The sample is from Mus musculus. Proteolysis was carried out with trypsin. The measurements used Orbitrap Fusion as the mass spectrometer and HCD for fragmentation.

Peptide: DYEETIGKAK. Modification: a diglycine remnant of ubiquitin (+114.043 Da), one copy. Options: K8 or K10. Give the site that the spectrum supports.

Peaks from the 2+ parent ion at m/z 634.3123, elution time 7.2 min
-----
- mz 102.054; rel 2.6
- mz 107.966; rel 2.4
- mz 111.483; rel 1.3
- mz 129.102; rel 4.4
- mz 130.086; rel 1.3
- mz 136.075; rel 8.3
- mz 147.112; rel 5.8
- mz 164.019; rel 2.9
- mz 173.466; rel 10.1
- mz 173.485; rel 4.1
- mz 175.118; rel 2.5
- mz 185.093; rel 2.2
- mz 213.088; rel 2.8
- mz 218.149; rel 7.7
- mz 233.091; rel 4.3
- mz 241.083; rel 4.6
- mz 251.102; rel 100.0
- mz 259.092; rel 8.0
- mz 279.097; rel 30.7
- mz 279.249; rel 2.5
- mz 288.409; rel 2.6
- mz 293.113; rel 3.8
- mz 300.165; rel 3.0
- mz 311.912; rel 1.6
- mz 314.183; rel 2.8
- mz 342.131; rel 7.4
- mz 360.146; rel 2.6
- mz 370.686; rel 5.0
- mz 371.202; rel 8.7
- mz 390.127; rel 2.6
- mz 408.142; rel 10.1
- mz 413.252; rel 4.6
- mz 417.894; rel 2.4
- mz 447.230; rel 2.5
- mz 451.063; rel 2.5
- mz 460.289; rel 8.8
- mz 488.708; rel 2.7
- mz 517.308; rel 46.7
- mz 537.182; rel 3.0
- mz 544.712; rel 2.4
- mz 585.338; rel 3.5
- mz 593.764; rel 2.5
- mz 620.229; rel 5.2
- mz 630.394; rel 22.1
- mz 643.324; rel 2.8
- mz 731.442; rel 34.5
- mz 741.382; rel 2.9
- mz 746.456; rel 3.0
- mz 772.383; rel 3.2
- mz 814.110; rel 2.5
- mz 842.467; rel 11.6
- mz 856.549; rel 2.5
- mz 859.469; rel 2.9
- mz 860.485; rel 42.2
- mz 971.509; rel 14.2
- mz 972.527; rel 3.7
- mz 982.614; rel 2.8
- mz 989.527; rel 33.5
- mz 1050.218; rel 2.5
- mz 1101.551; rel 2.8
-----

The site is K8, that is, DYEETIGK[GG]AK. The site that agrees with y1 at 147.112 and y2 at 218.149 is K8 and not K10.

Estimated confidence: confident, 99%
Fragment assignments:
102.054 imm. E
129.102 y1-H2O
130.086 y1-NH3
136.075 imm. Y
147.112 y1
218.149 y2
241.083 internal EE-H2O
251.102 a2
259.092 internal EE
279.097 b2
293.113 internal YE
300.165 internal GK[GG]
314.183 internal K[GG]A
371.202 internal GK[GG]A
390.127 b3-H2O
408.142 b3
413.252 internal IGK[GG]
460.289 y3
517.308 y4
537.182 b4
630.394 y5
731.442 y6
842.467 y7-H2O
860.485 y7
971.509 y8-H2O
989.527 y8